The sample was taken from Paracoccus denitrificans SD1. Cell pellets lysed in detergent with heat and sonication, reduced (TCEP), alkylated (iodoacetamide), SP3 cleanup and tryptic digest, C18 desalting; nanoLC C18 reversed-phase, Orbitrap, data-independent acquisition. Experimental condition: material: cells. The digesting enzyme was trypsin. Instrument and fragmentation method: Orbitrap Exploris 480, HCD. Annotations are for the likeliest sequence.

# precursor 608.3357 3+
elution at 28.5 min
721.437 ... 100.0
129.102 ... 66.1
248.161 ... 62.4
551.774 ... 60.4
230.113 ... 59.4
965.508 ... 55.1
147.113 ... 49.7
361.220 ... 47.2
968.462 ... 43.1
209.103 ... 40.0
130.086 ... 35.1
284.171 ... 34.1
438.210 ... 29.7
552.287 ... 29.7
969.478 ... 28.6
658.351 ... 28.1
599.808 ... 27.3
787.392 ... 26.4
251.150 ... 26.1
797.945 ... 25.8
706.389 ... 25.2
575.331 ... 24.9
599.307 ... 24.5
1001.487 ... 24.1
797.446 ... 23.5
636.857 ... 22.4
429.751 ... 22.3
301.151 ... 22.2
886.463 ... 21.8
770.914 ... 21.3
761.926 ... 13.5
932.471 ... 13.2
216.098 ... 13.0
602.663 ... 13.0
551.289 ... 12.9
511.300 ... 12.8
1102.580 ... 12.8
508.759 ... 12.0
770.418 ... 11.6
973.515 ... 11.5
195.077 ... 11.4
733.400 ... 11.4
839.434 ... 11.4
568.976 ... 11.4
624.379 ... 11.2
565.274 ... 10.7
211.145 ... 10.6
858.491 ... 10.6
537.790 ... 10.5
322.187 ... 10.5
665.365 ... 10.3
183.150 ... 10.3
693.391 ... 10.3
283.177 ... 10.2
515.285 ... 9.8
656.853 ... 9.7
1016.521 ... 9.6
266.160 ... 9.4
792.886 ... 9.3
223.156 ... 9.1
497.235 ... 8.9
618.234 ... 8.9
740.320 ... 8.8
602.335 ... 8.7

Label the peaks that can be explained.
147.113 is y1 +K, 284.171 is y2 +H, 511.300 is y4 +VQ, 624.379 is y5 +L, 721.437 is y6 +P, 361.220 is y6²⁺, 858.491 is y7 +H, 429.751 is y7²⁺, 973.515 is y8 +D, 636.857 is y11²⁺ +TVV, 693.391 is y12²⁺ +L, 761.926 is y13²⁺ +H, 797.446 is y14²⁺ +A, 230.113 is b2 +TQ, 301.151 is b3 +A, 438.210 is b4 +H, 551.289 is b5 +L, 965.508 is b9, 656.853 is b12²⁺ +HPL, 706.389 is b13²⁺ +V, 770.418 is b14²⁺ +Q, 129.102 is y1-H2O, 130.086 is y1-NH3, 266.160 is y2-H2O, 733.400 is b7-H2O, 602.335 is p-H2O³⁺, 602.663 is p-NH3³⁺, 183.150 is PL-CO internal, 209.103 is AH internal, 211.145 is PL internal, 223.156 is HL-CO internal, 251.150 is HL internal, 322.187 is AHL internal, 575.331 is PLVQH internal, 770.914 is b14²⁺+i, 797.945 is y14²⁺+i

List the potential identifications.
TQAHLTVVDHPLVQHK
Confidence: 99%
Alternative assignments: none close

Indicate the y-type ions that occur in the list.
y1, y2, y4, y5, y6, y7, y8, y11, y12, y13 and y14.

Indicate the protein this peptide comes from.
Uracil phosphoribosyltransferase (upp, A1B467), residues 2 to 17.

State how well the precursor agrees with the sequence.
The theoretical value, m/z 608.3356, yields a relative error of +0.2 ppm.

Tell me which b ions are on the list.
b2, b3, b4, b5, b9, b12, b13 and b14.